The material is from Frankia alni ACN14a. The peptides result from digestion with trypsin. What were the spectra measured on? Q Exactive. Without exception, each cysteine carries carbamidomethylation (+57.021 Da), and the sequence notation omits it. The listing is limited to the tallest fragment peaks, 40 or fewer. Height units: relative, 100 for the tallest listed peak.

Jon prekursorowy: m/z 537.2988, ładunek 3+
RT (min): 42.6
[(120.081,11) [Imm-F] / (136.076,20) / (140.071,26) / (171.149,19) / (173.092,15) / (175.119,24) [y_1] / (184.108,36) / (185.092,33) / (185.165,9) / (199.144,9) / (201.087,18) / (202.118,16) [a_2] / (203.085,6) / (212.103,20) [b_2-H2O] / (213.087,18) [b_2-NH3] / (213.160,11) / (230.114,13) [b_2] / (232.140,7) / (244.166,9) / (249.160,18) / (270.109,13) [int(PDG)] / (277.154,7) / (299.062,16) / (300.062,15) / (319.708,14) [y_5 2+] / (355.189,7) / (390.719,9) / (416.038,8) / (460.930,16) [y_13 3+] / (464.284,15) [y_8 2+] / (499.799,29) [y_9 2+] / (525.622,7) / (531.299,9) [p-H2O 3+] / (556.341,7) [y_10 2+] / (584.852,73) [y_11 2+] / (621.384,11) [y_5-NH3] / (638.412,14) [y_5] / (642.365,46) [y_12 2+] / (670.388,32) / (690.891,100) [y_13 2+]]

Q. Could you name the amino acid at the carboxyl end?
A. R (arginine).

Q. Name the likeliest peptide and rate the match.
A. {"QTPDGLAFAAPPLRR": 0.99}